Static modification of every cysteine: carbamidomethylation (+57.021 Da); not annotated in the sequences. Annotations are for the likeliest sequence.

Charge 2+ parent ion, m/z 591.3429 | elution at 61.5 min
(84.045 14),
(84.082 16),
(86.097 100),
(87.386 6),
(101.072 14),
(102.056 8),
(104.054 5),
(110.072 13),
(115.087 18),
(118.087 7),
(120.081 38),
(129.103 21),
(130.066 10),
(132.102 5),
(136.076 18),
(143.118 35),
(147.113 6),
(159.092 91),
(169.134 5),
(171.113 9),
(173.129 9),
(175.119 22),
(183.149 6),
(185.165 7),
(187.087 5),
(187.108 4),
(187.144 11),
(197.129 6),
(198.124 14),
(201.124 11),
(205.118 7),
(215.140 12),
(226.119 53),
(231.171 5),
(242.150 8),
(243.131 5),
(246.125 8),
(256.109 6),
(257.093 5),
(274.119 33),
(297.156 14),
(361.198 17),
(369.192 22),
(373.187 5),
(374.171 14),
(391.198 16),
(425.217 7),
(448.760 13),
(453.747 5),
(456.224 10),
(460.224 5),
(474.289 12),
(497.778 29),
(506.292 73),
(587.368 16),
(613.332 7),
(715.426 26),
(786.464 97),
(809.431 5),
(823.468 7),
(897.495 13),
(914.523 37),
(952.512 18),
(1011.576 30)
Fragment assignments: 175.119 y1; 361.198 y2; 474.289 y3; 587.368 y4; 715.426 y5; 786.464 y6; 914.523 y7; 1011.576 y8; 506.292 y8 2+; 171.113 b2; 897.495 y7-NH3; 497.778 y8-NH3 2+; 143.118 a2; 198.124 internal-PQ-CO; 226.119 internal-PQ; 242.150 internal-QL; 297.156 internal-PQA; 425.217 internal-PQAQ; 84.045 immonium Q-NH3; 86.097 immonium L/I; 101.072 immonium Q; 159.092 immonium W
Peptide call: GLPQAQLLWR, probability 0.99
Molecular formula: C55H88N16O13 | Intensity explained: 62% | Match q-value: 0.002 | Protein match: Protein Niban 2 (NIBAN2, Q96TA1) | Taxon: Homo sapiens | Termini: one end was not made by the enzyme | Stretches of unproven order: G1-L2

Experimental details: Species sampled: Homo sapiens. Conditions of this sample: material: healthy skin; clinical group: healthy volunteer. The proteins were cleaved with trypsin. Instrument = Q Exactive; fragmentation = HCD.